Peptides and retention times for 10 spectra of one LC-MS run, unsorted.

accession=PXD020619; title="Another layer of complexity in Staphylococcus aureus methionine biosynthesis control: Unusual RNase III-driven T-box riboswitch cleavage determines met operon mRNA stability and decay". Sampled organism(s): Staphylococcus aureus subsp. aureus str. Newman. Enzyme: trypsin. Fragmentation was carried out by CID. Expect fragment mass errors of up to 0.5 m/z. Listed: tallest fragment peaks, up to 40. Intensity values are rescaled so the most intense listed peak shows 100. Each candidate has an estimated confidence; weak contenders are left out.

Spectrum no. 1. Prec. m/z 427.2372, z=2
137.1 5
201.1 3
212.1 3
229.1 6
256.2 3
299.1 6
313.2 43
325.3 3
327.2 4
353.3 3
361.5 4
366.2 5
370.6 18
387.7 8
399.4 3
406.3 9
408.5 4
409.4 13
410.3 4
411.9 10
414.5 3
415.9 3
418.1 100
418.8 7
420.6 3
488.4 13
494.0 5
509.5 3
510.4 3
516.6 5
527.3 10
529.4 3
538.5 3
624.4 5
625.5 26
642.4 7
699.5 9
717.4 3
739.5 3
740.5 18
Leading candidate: IDHYLGK[Label:13C(6)15N(2)] (prob. 0.99)
Peaks accounted for:
| m/z | ion |
|---|---|
| 201.1 | a2 |
| 229.1 | b2 |
| 313.2 | y5^2 |
| 325.3 | y3 |
| 366.2 | b3 |
| 370.6 | y6^2 |
| 418.1 | precursor-H2O^2 |
| 488.4 | y4 |
| 529.4 | b4 |
| 624.4 | b5-H2O |
| 625.5 | y5 |
| 642.4 | b5 |
| 699.5 | b6 |
| 740.5 | y6 |
Recorded at 27.8 min

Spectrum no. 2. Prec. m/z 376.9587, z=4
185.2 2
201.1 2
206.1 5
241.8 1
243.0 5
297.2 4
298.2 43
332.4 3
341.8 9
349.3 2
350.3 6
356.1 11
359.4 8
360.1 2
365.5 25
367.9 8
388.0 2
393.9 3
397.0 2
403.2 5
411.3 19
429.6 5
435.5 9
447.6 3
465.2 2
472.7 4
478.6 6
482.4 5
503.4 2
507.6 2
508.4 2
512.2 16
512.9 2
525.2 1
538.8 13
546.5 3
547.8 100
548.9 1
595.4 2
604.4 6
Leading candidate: AEDR[Label:13C(6)15N(4)]K[Label:13C(6)15N(2)]EFEALLR[Label:13C(6)15N(4)] (prob. 0.99)
Peaks accounted for:
| m/z | ion |
|---|---|
| 185.2 | y1 |
| 201.1 | b2 |
| 298.2 | y2 |
| 411.3 | y3 |
| 512.2 | b8^2 or y8^2 |
| 538.8 | b9-H2O^2 |
| 547.8 | b9^2 |
| 604.4 | b10^2 |
Recorded at 65.1 min

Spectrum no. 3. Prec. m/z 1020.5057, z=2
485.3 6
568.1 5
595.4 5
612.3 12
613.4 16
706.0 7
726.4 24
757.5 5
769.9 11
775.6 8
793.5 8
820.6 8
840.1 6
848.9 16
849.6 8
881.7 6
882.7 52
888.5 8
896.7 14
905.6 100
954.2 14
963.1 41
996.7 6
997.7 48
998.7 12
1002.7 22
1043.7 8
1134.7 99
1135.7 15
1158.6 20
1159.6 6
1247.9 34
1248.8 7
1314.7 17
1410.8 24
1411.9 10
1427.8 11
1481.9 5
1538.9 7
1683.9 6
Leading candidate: DDIGTGAYIHDGVIQQATR[Label:13C(6)15N(4)] (prob. 0.99)
Peaks accounted for:
| m/z | ion |
|---|---|
| 485.3 | y4 |
| 568.1 | y10^2 |
| 595.4 | y5-H2O |
| 612.3 | b7-H2O |
| 613.4 | y5 |
| 706.0 | y12^2 |
| 726.4 | y6 |
| 775.6 | b8-H2O |
| 793.5 | b8 |
| 820.6 | y15^2 |
| 840.1 | y16-H2O^2 |
| 848.9 | y16^2 |
| 882.7 | y8 |
| 888.5 | b9-H2O |
| 896.7 | y17-H2O^2 |
| 905.6 | y17^2 |
| 954.2 | y18-H2O^2 |
| 963.1 | y18^2 |
| 997.7 | y9 |
| 998.7 | y9+i |
| 1043.7 | b10 |
| 1134.7 | y10 |
| 1135.7 | y10+i |
| 1158.6 | b11 |
| 1159.6 | b11+i |
| 1247.9 | y11 |
| 1248.8 | y11+i |
| 1314.7 | b13 |
| 1410.8 | y12 |
| 1411.9 | y12+i |
| 1427.8 | b14 |
| 1481.9 | y13 |
| 1538.9 | y14 |
| 1683.9 | b16 |
Recorded at 83.4 min

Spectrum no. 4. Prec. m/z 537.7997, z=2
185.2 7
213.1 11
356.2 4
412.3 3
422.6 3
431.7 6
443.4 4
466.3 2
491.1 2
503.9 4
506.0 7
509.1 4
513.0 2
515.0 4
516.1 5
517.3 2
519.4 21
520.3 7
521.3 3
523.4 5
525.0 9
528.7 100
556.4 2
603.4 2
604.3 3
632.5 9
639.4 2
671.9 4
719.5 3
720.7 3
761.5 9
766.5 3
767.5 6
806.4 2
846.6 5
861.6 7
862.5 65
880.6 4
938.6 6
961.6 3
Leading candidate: IVTEIYGGSK[Label:13C(6)15N(2)] (prob. 0.99)
Peaks accounted for:
| m/z | ion |
|---|---|
| 185.2 | a2 |
| 213.1 | b2 |
| 356.2 | y4 |
| 443.4 | b4 |
| 519.4 | y5 |
| 520.3 | y5+i |
| 528.7 | precursor-H2O^2 |
| 556.4 | b5 |
| 632.5 | y6 |
| 719.5 | b6 |
| 761.5 | y7 |
| 862.5 | y8 |
| 961.6 | y9 |
Recorded at 52.5 min

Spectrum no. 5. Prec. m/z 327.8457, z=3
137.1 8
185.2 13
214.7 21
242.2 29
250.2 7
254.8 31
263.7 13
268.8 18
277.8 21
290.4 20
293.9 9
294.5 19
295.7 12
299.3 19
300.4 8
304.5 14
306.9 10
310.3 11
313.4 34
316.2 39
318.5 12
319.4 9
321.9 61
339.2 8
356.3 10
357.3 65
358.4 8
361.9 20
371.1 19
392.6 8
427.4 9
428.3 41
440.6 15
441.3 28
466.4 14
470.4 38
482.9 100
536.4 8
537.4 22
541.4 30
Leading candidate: QK[Label:13C(6)15N(2)]FAAADGR[Label:13C(6)15N(4)] (prob. 0.99)
Peaks accounted for:
| m/z | ion |
|---|---|
| 185.2 | y1 |
| 214.7 | y4^2 |
| 242.2 | y2 |
| 250.2 | y5^2 |
| 277.8 | b5^2 |
| 313.4 | b6^2 |
| 321.9 | precursor-H2O^3 |
| 339.2 | y3-H2O |
| 357.3 | y3 |
| 358.4 | y3+i |
| 361.9 | b7-H2O^2 |
| 427.4 | y8^2 |
| 428.3 | y4 |
Recorded at 18.3 min

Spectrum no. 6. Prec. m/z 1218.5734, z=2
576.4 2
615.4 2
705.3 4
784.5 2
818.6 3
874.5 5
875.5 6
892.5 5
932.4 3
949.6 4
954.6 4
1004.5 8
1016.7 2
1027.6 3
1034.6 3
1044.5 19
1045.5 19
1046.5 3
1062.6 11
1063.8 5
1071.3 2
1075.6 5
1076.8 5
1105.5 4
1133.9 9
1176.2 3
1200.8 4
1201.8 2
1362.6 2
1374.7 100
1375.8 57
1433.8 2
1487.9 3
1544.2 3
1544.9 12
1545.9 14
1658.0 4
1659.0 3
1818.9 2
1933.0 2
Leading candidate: GIGGYGNC[Carbamidomethyl]IGIPTTAGEIEFDER[Label:13C(6)15N(4)] (prob. 0.99)
Peaks accounted for:
| m/z | ion |
|---|---|
| 576.4 | y4 |
| 818.6 | y6 |
| 874.5 | b9-H2O |
| 875.5 | b9-NH3 |
| 892.5 | b9 |
| 932.4 | b10-NH3 |
| 949.6 | b10 |
| 1004.5 | y8 |
| 1034.6 | a11 |
| 1044.5 | b11-H2O |
| 1062.6 | b11 |
| 1063.8 | b11+i |
| 1075.6 | y9 |
| 1076.8 | y19^2 |
| 1133.9 | y21^2 |
| 1374.7 | y12 |
| 1375.8 | y12+i |
| 1487.9 | y13 |
| 1544.9 | y14 |
| 1545.9 | y14+i |
| 1658.0 | y15 |
| 1659.0 | y15+i |
Recorded at 115.4 min

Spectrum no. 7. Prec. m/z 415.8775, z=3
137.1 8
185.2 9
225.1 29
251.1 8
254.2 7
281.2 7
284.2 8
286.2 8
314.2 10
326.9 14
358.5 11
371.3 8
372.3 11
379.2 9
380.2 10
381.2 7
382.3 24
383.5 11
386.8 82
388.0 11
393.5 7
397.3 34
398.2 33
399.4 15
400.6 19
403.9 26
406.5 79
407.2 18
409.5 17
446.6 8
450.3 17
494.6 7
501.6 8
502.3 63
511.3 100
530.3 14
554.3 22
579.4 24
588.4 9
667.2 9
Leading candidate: SHEEALEK[Label:13C(6)15N(2)]ER[Label:13C(6)15N(4)] (prob. 0.99)
Peaks accounted for:
| m/z | ion |
|---|---|
| 185.2 | y1 |
| 225.1 | b2 |
| 314.2 | y2 |
| 382.3 | y6^2 |
| 386.8 | y9^3 |
| 450.3 | y3 |
| 502.3 | y8-H2O^2 |
| 511.3 | y8^2 |
| 554.3 | b5 |
| 579.4 | y4 |
| 667.2 | b6 |
Recorded at 17.6 min

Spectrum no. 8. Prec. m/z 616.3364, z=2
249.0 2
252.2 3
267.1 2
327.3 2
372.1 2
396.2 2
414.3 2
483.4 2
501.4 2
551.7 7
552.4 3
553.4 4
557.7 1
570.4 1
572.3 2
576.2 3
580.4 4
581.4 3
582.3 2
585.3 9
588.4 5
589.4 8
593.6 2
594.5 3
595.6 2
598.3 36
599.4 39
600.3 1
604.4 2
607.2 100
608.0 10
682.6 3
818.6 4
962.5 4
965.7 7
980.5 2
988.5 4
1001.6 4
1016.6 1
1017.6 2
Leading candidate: EHFK[Label:13C(6)15N(2)]EVTTPK[Label:13C(6)15N(2)] (prob. 0.99)
Peaks accounted for:
| m/z | ion |
|---|---|
| 249.0 | b2-H2O |
| 252.2 | y2 |
| 267.1 | b2 |
| 396.2 | b3-H2O |
| 414.3 | b3 |
| 553.4 | y5 |
| 607.2 | precursor-H2O^2 |
| 682.6 | y6 |
| 818.6 | y7 |
| 962.5 | b8-H2O |
| 965.7 | y8 |
| 980.5 | b8 |
Recorded at 24.1 min

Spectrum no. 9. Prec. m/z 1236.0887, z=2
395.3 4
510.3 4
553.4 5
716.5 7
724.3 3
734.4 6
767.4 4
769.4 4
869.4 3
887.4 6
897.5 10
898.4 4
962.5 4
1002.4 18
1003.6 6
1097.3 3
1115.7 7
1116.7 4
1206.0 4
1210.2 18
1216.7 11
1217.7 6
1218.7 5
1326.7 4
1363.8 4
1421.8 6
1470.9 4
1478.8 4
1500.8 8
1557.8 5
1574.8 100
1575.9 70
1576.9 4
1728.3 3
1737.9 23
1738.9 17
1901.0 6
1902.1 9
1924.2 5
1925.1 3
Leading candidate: EAIQEYYPNFTLDYDVDPIR[Label:13C(6)15N(4)] (prob. 0.99)
Peaks accounted for:
| m/z | ion |
|---|---|
| 395.3 | y3 |
| 510.3 | y4 |
| 553.4 | b5-H2O |
| 716.5 | b6-H2O |
| 724.3 | y6 |
| 734.4 | b6 |
| 887.4 | y7 |
| 897.5 | b7 |
| 898.4 | b7+i |
| 1002.4 | y8 |
| 1003.6 | y8+i |
| 1115.7 | y9 |
| 1116.7 | y9+i |
| 1216.7 | y10 |
| 1217.7 | y10+i |
| 1363.8 | y11 |
| 1557.8 | y13-NH3 |
| 1574.8 | y13 |
| 1575.9 | y13+i |
| 1737.9 | y14 |
| 1738.9 | y14+i |
| 1901.0 | y15 |
Recorded at 134.7 min

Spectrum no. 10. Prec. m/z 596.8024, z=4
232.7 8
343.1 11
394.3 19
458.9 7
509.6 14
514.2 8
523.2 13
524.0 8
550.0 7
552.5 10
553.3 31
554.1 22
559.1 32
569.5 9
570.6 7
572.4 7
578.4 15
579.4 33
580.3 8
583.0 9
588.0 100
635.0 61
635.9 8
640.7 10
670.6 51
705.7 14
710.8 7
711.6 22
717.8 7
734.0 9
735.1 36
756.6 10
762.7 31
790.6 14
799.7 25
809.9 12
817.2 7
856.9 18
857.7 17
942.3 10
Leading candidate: VK[Label:13C(6)15N(2)]EHGLDEEAYSYYLDLR[Label:13C(6)15N(4)]R[Label:13C(6)15N(4)] (prob. 0.99)
Peaks accounted for:
| m/z | ion |
|---|---|
| 232.7 | y3^2 |
| 394.3 | b7^2 |
| 458.9 | b8^2 |
| 514.2 | b9-H2O^2 |
| 523.2 | b9^2 |
| 550.0 | b10-H2O^2 |
| 553.3 | y8^2 |
| 559.1 | b10^2 or b5 |
| 579.4 | y4 |
| 580.3 | y4+i |
| 635.0 | y9^2 |
| 640.7 | b11^2 |
| 670.6 | y10^2 |
| 734.0 | b18^3 |
| 735.1 | y11^2 |
| 756.6 | b13-H2O^2 or y18-H2O^3 |
| 762.7 | y18^3 |
| 799.7 | y12^2 |
| 856.9 | y13^2 |
| 942.3 | y15^2 |
Recorded at 86.4 min